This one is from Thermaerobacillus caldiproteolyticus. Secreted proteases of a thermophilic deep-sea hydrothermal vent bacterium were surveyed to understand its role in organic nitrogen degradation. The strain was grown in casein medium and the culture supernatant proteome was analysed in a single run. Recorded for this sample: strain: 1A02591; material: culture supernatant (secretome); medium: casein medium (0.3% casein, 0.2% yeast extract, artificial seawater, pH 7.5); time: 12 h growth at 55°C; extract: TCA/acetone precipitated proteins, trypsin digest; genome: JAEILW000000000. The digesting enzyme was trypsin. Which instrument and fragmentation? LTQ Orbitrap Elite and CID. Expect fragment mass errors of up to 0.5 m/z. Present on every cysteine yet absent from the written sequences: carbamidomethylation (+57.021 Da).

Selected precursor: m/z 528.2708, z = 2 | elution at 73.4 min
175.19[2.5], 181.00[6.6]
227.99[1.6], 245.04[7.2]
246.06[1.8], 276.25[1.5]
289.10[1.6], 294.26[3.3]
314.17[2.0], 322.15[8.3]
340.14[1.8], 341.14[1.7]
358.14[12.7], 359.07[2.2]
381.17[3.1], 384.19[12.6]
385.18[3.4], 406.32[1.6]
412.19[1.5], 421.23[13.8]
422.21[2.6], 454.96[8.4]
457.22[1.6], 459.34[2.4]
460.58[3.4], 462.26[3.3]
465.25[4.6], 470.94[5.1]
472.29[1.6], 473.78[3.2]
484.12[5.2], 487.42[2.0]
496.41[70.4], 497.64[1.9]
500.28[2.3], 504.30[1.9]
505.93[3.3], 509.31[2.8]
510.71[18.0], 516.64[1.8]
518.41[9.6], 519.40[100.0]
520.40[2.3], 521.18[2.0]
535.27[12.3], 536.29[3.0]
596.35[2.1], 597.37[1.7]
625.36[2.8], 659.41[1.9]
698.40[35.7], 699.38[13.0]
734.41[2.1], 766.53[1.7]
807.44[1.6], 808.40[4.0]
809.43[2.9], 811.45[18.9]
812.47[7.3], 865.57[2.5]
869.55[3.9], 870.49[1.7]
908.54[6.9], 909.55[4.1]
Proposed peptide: M[Oxidation]PIYNVFR
Probability: 99%
Modified residues: oxidation on M1 | Molecular formula: C49H74N12O12S | Calculated mass: 1054.5270 Da | From protein: Rv2525c-like glycoside hydrolase-like domain-containing protein (HNR31_000955, A0A7V9Z5A9) | Location: 62-69 | Protein's organism: Thermaerobacillus caldiproteolyticus | Observed mass: 1054.527 Da
Explained peaks:
y1 +R	175.19
y2 +F	322.15
y3 +V	421.23
y4 +N	535.27
y5 +Y	698.40
y6 +I	811.45
y7 +P	908.54
y7++	454.96
b2 +M[Oxidation]P	245.04
b3 +I	358.14
b6 +YNV	734.41
precursor-H2O++	519.40
b3 isotope	359.07
y3 isotope	422.21
y4 isotope	536.29
y5 isotope	699.38
y6 isotope	812.47
y7 isotope	909.55